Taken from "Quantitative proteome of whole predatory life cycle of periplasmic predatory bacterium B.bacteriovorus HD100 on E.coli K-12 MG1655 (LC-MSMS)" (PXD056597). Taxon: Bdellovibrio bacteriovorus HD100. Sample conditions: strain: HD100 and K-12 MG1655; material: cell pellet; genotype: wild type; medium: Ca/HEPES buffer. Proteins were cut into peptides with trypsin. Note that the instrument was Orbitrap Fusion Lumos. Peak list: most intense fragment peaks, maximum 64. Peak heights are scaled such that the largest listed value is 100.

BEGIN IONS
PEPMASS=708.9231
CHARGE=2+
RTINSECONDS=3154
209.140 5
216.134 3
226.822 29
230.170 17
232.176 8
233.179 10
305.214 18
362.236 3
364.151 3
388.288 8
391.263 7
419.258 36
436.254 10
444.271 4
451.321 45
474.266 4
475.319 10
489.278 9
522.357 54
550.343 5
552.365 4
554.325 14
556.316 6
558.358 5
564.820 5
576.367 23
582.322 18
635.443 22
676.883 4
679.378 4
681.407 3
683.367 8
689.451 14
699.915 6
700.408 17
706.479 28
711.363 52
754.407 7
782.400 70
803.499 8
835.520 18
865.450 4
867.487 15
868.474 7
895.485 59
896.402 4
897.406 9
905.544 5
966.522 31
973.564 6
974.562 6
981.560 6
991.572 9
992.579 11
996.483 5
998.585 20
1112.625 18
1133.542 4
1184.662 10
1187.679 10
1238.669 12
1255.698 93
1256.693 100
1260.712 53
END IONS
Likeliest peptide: [TMTpro]-NYEAIAK[TMTpro] (secure, 99%)
Precursor mass error: +3.3 ppm | Explained intensity: 51% | Backbone bonds with an ion: 6 of 6 | Organism: Bdellovibrio bacteriovorus | Residues whose order the peaks leave open: none
Ion assignments: tag ion (305.21), internal-YEA (364.15), a1 (391.26), b1 (419.26), y1 (451.32), y2 (522.36), a2 (554.33), b2 (582.32), y3 (635.44), a3 (683.37), y4-NH3 (689.45), p-H2O²⁺ (699.92), p-NH3²⁺ (700.41), y4 (706.48), b3 (711.36), a4 (754.41), b4 (782.40), y5 (835.52), a5 (867.49), b5 (895.49), b6 (966.52), y6-NH3 (981.56), y6 (998.59)